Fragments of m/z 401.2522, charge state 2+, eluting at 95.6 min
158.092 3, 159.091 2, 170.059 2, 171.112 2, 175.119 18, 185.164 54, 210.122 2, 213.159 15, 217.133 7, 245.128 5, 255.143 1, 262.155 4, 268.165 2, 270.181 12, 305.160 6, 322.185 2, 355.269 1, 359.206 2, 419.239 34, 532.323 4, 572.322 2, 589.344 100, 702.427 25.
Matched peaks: y1 at 175.119, y2 at 322.185, y3 at 419.239, y4 at 532.323, y5 at 589.344, y6 at 702.427, b2 at 213.159, b3 at 270.181, y1-NH3 at 158.092, y2-NH3 at 305.160, y5-NH3 at 572.322, a2 at 185.164, LG internal at 171.112, PF-CO internal at 217.133, PF internal at 245.128, GLP internal at 268.165
Candidates, best first: {"VLGLPFR": "high"}
Monoisotopic mass: 800.4909 Da
Mass error: -1.3 ppm
Bond coverage: 6 of 6
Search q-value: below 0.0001

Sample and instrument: Species listed for the study: Alteromonas macleodii and Ruegeria pomeroyi DSS-3. The protein sample was treated with trypsin for digestion. Instrument used: Orbitrap Fusion.